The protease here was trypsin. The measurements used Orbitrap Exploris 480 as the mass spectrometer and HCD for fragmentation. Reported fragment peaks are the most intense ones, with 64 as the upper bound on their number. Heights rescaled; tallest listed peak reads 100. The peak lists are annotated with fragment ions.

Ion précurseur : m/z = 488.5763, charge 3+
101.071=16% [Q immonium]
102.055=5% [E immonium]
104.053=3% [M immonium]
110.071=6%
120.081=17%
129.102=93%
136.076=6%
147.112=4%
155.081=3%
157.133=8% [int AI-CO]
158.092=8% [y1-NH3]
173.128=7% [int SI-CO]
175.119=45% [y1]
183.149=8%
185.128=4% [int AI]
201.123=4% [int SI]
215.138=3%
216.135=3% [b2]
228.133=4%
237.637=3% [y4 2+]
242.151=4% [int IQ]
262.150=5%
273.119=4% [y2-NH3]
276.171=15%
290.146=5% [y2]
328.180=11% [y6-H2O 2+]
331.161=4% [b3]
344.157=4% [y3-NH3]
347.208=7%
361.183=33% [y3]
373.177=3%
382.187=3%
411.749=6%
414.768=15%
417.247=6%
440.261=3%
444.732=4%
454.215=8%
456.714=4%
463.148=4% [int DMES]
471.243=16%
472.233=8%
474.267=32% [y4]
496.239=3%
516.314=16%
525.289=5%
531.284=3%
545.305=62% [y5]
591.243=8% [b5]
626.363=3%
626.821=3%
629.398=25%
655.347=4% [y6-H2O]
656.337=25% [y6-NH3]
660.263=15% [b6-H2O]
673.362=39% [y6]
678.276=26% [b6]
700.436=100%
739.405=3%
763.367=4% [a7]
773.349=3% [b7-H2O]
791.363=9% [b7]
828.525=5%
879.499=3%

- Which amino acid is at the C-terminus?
  Arginine, R.

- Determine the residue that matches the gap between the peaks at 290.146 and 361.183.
  gap=71.037; residue=alanine (A); residue mass=71.037

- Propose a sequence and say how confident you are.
  SKDMESIQAIADR (prob. 0.98)
Probable second peptide in the scan: FKALVLER/2 at m/z 488.30, with b2 276.171, b3 347.208, y3 417.247, y4 516.314, y5 629.398, y6 700.436, y7 828.525